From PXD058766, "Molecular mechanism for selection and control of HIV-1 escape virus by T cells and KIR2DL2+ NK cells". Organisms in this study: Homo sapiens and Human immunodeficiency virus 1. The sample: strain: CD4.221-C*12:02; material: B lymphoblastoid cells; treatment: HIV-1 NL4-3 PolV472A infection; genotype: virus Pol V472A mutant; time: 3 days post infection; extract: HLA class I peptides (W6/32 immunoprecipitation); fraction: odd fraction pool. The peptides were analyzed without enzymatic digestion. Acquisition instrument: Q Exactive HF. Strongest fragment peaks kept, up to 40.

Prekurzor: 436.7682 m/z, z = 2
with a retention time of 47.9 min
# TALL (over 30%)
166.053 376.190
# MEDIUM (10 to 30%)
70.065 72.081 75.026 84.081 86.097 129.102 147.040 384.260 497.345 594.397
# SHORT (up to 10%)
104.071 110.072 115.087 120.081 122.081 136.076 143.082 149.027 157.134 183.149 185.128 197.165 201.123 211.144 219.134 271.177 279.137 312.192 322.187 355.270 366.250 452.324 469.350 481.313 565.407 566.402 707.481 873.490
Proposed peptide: AAKILPIM[+15.9949]
Est. probability: 0.99
Error: +2.0 ppm
Explained intensity: 69%
Backbone bonds with an ion: 6 of 7
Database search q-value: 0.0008
Source protein: Serine/threonine-protein phosphatase 2A 56 kDa regulatory subunit gamma isoform (PPP2R5C, Q13362)
Protein positions: 363-370
Measured neutral mass: 871.522 Da
Order not fixed by the main ion series: none
Fragment assignments: 70.065: imm(P), 84.081: imm(K-17), 86.097: imm(L/I), 115.087: a2, 143.082: b2, 166.053: y1, 183.149: int LP-28, 211.144: int LP, 271.177: b3, 279.137: y2, 312.192: y3-64, 355.270: int KIL, 366.250: b4-18, 376.190: y3, 384.260: b4, 452.324: int KILP, 469.350: a5, 497.345: b5, 566.402: a6, 594.397: b6, 707.481: b7